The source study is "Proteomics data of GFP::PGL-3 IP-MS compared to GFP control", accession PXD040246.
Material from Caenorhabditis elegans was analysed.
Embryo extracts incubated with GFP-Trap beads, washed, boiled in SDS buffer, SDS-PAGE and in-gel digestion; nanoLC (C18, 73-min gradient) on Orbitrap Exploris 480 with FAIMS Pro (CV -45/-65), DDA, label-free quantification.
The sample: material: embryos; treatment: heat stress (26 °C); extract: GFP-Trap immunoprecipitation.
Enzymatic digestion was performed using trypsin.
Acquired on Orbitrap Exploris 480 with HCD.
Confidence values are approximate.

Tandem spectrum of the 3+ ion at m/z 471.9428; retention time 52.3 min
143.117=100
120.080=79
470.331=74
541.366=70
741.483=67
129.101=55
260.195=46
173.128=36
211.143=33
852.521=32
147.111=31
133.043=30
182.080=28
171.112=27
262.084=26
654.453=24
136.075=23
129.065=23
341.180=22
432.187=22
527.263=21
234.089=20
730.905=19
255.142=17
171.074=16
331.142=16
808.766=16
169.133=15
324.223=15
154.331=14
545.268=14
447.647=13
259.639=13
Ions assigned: 147.111 y1, 260.195 y2, 470.331 y4, 541.366 y5, 654.453 y6, 741.483 y7, 171.112 b2, 331.142 b3, 432.187 b4, 545.268 b5, 129.101 y1-18, 852.521 y8-17, 527.263 b5-18, 143.117 a2, 211.143 int(PI), 234.089 int(C[Carbamidomethyl]T-28), 262.084 int(C[Carbamidomethyl]T), 324.223 int(PIL), 133.043 C(cam) immonium
ID: AVC[Carbamidomethyl]TLQSLAPILK
Confidence in the match: secure
Modifications: carbamidomethylation on C3
Chemical formula: C63H112N16O18S
Calculated monoisotopic mass: 1412.8061 Da
Precursor mass error: +0.3 ppm
Explained intensity: 68%
Cleavages seen: 10 of 12
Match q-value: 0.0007
From protein: Replication factor C subunit 4 (rfc-4, P53016)
Protein's organism: Caenorhabditis elegans
Precursor neutral mass: 1412.807 Da